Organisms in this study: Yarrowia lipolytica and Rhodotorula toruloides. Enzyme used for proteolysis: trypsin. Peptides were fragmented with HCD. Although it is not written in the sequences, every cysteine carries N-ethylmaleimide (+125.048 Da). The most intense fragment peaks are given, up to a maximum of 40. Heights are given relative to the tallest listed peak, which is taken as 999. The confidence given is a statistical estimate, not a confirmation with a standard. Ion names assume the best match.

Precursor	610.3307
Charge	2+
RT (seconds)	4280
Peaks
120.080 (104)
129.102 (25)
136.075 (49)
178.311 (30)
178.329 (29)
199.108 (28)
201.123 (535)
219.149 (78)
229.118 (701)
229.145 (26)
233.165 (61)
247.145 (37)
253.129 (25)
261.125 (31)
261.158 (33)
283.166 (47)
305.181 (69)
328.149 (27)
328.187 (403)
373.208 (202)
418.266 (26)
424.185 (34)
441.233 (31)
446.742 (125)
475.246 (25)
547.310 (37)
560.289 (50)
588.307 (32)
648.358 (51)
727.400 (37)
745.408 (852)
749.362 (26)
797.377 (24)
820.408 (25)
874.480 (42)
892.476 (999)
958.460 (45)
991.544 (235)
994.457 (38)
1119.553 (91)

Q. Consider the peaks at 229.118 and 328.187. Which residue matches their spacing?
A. A difference of 99.069 is observed; it matches valine (V), residue mass 99.068.

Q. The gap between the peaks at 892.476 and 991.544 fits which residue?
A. gap=99.068; residue=valine (V); residue mass=99.068

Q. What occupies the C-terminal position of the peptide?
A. The residue is lysine (K).

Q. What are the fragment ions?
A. y3 at 305.181; y4 at 418.266; y5 at 547.310; y6 at 648.358; y7 at 745.408; y7 2+ at 373.208; y8 at 892.476; y8 2+ at 446.742; y9 at 991.544; b2 at 229.118; b3 at 328.187; y1-H2O at 129.102; y7-H2O at 727.400; a2 at 201.123; int(PT) at 199.108; int(VF-CO) at 219.149; int(VF) at 247.145; int(PTE) at 328.149; int(PTEI) at 441.233; imm(F) at 120.080

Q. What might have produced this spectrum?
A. DLVFPTEITGK - 99%

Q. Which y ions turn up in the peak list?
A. y3, y4, y5, y6, y7, y8 and y9.